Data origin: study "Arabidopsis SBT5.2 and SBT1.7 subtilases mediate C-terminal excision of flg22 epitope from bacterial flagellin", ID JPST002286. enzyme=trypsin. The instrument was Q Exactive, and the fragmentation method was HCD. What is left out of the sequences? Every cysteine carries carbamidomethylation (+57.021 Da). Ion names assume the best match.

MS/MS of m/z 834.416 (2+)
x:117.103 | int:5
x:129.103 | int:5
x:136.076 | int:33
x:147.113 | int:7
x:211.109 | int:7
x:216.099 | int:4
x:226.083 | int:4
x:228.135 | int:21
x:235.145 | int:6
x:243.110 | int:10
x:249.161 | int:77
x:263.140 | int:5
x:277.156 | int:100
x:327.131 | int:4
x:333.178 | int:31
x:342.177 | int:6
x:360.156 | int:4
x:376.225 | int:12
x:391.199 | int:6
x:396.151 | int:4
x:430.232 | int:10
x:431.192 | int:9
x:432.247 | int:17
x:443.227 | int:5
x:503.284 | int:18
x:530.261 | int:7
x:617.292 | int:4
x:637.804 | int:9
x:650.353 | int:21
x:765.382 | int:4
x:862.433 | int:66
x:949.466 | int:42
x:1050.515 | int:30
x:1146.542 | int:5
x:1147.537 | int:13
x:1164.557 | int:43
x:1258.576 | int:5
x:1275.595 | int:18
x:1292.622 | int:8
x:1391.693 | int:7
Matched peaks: 147.11 y1 +K, 333.18 y3 +GE, 432.25 y4 +V, 503.28 y5 +A, 650.35 y6 +F, 765.38 y7 +D, 862.43 y8 +P, 949.47 y9 +S, 1050.52 y10 +T, 1164.56 y11 +N, 1292.62 y12 +Q, 1391.69 y13 +V, 277.16 b2 +LY, 376.23 b3 +V, 129.10 y1-H2O, 1146.54 y11-H2O, 1275.60 y12-NH3, 637.80 y12-H2O++, 1147.54 b10-H2O, 249.16 a2, 216.10 internal NT, 228.14 internal VQ, 235.15 internal YV-CO, 243.11 internal QN, 263.14 internal YV, 342.18 internal VQN, 360.16 internal PDF, 391.20 internal YVQ, 431.19 internal QNTS, 443.23 internal VQNT, 530.26 internal PDFAV, 136.08 imm Y
Call: LYVQNTSPDFAVGEK
Estimated confidence: high, 99%
Alternatives: none
Molecular formula: C75H114N18O25
Theoretical neutral mass: 1666.8203 Da
Bond coverage: 12 of 14
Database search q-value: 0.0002
Neutral mass: 1666.817 Da